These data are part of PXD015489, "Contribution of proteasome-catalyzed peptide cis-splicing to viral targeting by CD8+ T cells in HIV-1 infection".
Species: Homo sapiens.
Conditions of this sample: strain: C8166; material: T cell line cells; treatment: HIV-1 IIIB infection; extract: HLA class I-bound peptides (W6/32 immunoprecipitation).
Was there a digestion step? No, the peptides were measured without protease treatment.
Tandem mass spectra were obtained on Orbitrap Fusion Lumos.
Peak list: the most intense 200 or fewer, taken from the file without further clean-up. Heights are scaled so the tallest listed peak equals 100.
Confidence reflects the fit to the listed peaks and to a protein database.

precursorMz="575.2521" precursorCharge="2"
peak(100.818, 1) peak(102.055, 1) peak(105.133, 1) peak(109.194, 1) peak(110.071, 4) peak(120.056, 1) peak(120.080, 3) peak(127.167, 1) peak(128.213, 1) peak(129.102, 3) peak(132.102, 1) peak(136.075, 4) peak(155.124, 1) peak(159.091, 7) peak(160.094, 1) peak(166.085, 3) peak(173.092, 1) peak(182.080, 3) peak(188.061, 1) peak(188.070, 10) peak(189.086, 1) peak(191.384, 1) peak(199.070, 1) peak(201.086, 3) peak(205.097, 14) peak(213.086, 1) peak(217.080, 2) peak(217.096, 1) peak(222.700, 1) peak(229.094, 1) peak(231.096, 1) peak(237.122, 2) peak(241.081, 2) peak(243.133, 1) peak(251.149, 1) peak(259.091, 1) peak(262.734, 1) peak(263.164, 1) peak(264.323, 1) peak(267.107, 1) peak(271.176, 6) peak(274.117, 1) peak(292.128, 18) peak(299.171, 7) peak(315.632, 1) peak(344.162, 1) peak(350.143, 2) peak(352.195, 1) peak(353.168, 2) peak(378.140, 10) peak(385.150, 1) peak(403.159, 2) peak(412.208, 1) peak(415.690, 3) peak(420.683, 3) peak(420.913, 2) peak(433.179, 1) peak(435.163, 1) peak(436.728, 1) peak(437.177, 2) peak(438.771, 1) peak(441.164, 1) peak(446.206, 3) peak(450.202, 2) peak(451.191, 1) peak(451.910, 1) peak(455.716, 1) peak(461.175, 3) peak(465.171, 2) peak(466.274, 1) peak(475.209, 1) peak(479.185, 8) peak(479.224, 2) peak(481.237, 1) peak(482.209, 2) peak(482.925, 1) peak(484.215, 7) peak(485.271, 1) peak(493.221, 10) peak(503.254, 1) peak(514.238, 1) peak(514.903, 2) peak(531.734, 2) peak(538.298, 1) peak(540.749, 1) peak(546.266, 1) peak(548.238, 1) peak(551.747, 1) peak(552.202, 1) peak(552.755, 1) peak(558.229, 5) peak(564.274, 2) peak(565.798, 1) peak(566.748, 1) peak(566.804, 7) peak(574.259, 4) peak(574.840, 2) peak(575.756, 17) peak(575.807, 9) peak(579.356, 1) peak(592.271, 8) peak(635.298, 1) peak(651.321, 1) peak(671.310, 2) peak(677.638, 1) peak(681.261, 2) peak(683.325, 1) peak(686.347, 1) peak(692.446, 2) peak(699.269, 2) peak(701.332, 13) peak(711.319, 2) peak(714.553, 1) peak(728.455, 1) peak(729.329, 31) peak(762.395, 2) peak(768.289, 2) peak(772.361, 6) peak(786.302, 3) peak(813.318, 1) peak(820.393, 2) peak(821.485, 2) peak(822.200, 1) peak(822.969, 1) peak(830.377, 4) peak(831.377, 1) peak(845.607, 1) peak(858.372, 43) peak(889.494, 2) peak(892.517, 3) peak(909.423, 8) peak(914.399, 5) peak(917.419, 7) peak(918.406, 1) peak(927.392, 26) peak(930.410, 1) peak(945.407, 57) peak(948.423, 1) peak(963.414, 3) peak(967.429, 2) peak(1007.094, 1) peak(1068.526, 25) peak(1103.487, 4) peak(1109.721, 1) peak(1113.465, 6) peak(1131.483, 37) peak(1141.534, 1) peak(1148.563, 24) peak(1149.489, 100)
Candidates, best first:
#1 (-17.03)-QEHTLHESW (prob. 99%)
Elemental formula: C51H68N14O17
Calculated monoisotopic mass: 1148.4887 Da
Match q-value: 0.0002
Protein: Katanin-interacting protein (KATNIP, O60303)
Location: 892-900
Taxon: Homo sapiens
Measured neutral mass: 1148.490 Da
Residues the ladder does not order: Q1-E2
Fragment assignments: immonium E at 102.055, immonium H at 110.071, immonium W at 159.091, immonium W isotope at 160.094, int. ES-CO at 189.086, int. ES-H2O at 199.070, y1 at 205.097, a2 at 213.086, int. ES at 217.080, b2 at 241.081, int. LH at 251.149, int. EH at 267.107, y2-H2O at 274.117, y2 at 292.128, a3 at 350.143, int. HTL at 352.195, b3 at 378.140, y3-H2O at 403.159, b7-H2O 2+ at 420.683, y7-H2O 2+ at 446.206, a4 at 451.191, b4-H2O at 461.175, b4 at 479.185, int. EHTL at 481.237, y4 at 558.229, a5 at 564.274, b5 at 592.271, y5 at 671.310, a6 at 701.332, b6-H2O at 711.319, b6 at 729.329, y6 at 772.361, a7 at 830.377, a7 isotope at 831.377, b7 at 858.372, y7 at 909.423, b8-H2O at 927.392, b8 at 945.407, precursor at 1149.489